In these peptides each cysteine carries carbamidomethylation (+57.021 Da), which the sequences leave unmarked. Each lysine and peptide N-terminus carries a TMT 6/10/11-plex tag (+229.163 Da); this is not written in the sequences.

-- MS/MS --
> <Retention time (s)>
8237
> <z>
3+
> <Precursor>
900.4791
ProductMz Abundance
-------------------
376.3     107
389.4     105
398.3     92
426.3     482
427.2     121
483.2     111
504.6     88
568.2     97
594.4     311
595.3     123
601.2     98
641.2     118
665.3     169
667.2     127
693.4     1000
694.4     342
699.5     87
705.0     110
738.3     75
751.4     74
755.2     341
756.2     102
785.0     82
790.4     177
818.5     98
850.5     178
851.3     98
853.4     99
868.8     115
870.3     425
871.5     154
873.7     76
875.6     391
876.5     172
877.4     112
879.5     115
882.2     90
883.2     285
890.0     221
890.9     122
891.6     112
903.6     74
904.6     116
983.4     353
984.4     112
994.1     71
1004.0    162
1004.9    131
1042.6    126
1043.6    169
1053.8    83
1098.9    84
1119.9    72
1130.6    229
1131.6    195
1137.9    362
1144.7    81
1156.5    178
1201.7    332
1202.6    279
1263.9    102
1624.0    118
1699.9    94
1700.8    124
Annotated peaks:
- 389.4: y(3)
- 641.2: y(5)
- 755.2: y(6)
- 870.3: y(7)
- 983.4: y(8)
- 1130.6: y(9)
- 1201.7: y(10)
- 601.2: y(10)^2
- 1699.9: y(15)
- 850.5: y(15)^2
- 1004.0: y(18)^2
- 1053.8: y(19)^2
- 1137.9: y(21)^2
- 426.3: b(2)
- 594.4: b(4)
- 790.4: b(6)
- 903.6: b(7)
- 1098.9: b(19)^2
- 1156.5: b(20)^2
- 853.4: y(7)-NH3
- 890.0: y(16)-H2O^2
- 398.3: a(2)
- 875.6: a(7)
- 693.4: b(5) or b(12)^2
- 427.2: b(2) 13C
- 595.3: b(4) 13C
- 756.2: y(6) 13C
- 984.4: y(8) 13C
- 1131.6: y(9) 13C
- 1202.6: y(10) 13C
Candidate peptides:
1) PVPAVPLPPAGCIAFLDNHDVDR, near certain
Modified residues: only the fixed ones; Calculated mass: 2698.4104 Da; Precursor error: +1.9 ppm; Share of listed intensity explained: 63%; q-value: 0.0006; Taxon: Paratrimastix pyriformis; Neutral mass: 2698.415 Da

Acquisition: Sample origin: Paratrimastix pyriformis. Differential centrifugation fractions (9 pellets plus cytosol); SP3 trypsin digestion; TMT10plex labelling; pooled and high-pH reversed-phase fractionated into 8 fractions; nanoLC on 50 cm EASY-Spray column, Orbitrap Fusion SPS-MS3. Recorded for this sample: material: cells; tmt channels: differential centrifugation subcellular fractions (LOPIT). The proteins underwent trypsin digestion. Acquisition: CID on Orbitrap Fusion. Expect fragment mass errors of up to 0.5 m/z.